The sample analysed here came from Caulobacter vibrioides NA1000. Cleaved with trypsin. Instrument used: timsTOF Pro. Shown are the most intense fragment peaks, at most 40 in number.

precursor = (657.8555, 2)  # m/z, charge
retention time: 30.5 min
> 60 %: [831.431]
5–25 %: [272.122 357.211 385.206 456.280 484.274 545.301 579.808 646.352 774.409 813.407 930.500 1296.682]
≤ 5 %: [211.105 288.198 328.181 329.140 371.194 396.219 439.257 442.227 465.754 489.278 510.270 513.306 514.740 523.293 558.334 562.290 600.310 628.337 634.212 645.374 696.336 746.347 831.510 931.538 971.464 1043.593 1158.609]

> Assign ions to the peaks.
b3 at 272.122, y2 at 288.198, a4 at 357.211, internal-GEAL at 371.194, b4 at 385.206, a5 at 456.280, y9 2+ at 465.754, b5 at 484.274, b6-H2O at 523.293, y5 at 545.301, y11 2+ at 579.808, y6-H2O at 628.337, y6 at 646.352, y7 at 774.409, y8-H2O at 813.407, y8 at 831.431, y9 at 930.500, y10 at 1043.593, y11 at 1158.609

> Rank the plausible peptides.
GVDLVGQTGEALR - very strong, 99%

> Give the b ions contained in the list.
b3, b4 and b5.

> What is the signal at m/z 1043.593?
What appears at m/z 1043.593 is y10, namely the last 10 residues (LVGQTGEALR), charge 1+.

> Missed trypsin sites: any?
Missed sites: 0.

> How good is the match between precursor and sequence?
m/z (calc) = 657.8542; error = +1.9 ppm.